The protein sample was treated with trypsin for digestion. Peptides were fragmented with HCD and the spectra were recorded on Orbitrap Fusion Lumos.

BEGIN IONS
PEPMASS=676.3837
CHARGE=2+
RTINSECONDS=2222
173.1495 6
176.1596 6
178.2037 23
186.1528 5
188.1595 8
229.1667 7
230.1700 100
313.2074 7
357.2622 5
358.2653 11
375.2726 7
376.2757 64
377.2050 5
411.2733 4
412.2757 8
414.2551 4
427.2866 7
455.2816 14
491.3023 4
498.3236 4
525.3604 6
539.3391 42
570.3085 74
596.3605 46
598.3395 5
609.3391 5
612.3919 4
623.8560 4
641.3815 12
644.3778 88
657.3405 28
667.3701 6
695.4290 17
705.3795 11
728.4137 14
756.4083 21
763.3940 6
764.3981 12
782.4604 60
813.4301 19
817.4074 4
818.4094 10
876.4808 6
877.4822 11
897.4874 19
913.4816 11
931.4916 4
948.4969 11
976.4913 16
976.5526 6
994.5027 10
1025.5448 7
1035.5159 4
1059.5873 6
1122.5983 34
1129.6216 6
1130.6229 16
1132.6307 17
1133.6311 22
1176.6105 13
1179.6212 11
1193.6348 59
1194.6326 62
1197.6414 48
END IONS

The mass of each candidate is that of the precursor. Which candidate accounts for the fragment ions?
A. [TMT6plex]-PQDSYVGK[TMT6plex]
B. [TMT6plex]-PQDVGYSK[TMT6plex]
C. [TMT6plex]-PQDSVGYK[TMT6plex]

Option C, [TMT6plex]-PQDSVGYK[TMT6plex]. Matched b and y ions stand at 9 for A, 7 for B and 13 for C.

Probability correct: 99%
Annotated peaks: 230.1700 tag ion | 358.2653 y1-H2O | 376.2757 y1 | 427.2866 a2 | 455.2816 b2 | 539.3391 y2 | 570.3085 b3 | 596.3605 y3 | 657.3405 b4 | 695.4290 y4 | 728.4137 a5 | 756.4083 b5 | 782.4604 y5 | 813.4301 b6 | 897.4874 y6 | 948.4969 a7 | 976.4913 b7 | 1025.5448 y7